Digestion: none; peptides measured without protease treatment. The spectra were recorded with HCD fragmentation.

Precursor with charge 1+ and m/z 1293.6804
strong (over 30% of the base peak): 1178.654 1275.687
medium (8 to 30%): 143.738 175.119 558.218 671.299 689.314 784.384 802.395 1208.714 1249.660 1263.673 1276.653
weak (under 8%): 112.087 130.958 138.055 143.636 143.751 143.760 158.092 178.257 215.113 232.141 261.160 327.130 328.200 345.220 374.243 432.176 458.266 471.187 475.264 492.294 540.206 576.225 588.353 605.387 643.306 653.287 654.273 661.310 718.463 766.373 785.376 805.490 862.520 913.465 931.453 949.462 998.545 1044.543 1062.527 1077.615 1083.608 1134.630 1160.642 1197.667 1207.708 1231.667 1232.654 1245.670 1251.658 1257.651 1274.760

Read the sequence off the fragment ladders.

Precursor m/z 1293.6804 at 1+ works out to 1292.673 Da neutral mass.

Reading from the C-terminal end, the y series starts at water plus a proton (19.018):
y1 175.119: +156.101 = R
y2 232.141: +57.022 = G
y3 345.220: +113.079 = L/I
y4 492.294: +147.074 = F
y5 605.387: +113.093 = L/I
y6 718.463: +113.076 = L/I
y7 805.490: +87.027 = S
y8 862.520: +57.030 = G
y10 1077.615: +215.095 = a gap (could be N + T, or Q + S, in either order)
y11 1178.654: +101.039 = T
MH+ exceeds the last y ion by 115.03, corresponding to D

Series: b; read from: N-terminus; start: a proton (1.007):
b ion 432.176: +431.169 = an unread stretch
b ion 576.225: +144.049 = a gap (could be G + S, in either order)
b ion 689.314: +113.089 = L/I
b ion 802.395: +113.081 = L/I
b ion 949.462: +147.067 = F
b ion 1062.527: +113.065 = L/I
From the last b ion to the whole peptide (MH+ - H2O): 213.14 = an unread stretch

Sequence with mass gaps: DT<215.095>GSLLFLGR. L = Leu or Ile.

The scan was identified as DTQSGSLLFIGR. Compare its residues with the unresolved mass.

- QS: calculated 215.091, observed 215.095
Peptide mass: 1292.672 Da (calculated).

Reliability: very high
Marked peaks:
175.119: y(1)
232.141: y(2)
345.220: y(3)
492.294: y(4)
605.387: y(5)
718.463: y(6)
805.490: y(7)
862.520: y(8)
1077.615: y(10)
1178.654: y(11)
432.176: b(4)
576.225: b(6)
689.314: b(7)
802.395: b(8)
949.462: b(9)
1062.527: b(10)
1160.642: y(11)-H2O
558.218: b(6)-H2O
671.299: b(7)-H2O
784.384: b(8)-H2O
785.376: b(8)-NH3
931.453: b(9)-H2O
1044.543: b(10)-H2O
1275.687: prec-H2O
1276.653: prec-NH3
261.160: int(LF)
374.243: int(LLF)
112.087: imm. R-NH3